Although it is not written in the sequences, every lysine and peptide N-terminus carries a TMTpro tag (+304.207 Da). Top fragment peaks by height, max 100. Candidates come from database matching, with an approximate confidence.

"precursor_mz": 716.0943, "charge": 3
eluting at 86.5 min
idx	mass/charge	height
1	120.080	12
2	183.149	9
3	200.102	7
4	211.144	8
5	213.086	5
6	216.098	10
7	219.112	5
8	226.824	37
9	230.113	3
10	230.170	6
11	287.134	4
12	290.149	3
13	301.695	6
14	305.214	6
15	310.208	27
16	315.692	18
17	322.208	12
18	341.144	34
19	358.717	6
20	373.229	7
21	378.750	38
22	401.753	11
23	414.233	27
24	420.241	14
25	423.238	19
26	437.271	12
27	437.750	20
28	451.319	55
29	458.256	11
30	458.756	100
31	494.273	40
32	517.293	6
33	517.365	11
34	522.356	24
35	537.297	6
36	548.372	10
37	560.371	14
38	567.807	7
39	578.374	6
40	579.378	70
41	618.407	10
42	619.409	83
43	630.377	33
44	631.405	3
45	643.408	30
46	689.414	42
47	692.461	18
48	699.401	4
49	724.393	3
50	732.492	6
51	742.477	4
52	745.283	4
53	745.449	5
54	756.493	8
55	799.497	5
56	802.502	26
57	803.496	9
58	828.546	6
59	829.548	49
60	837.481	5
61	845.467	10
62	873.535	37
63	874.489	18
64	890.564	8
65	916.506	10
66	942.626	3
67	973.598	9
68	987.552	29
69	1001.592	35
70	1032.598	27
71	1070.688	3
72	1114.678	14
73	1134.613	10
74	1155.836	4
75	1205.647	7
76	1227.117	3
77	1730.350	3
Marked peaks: {"cleaved tag": 305.21, "int. PDQ": 341.14, "y1": 451.32, "y2": 522.36, "b3": 560.37, "y3": 579.38, "b4": 689.41, "y4": 692.46, "b5": 802.50, "y5-NH3": 803.50, "b6": 873.54, "a7": 973.60, "b7": 1001.59, "y7": 1032.60, "b8": 1114.68}
Suggested sequence: LAAT[Formyl]IAQLPDQIGAK
Match confidence: 0.90
Molecular formula: C84[13C]14H166N20[15N]4O28 | Calculated monoisotopic mass: 2145.2654 Da | Matched intensity: 32% | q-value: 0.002 | Measured neutral mass: 2145.261 Da | Stretches of unproven order: L1-A3, P9-Q11

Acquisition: The digestion used trypsin. Spectrometer: Orbitrap Fusion Lumos.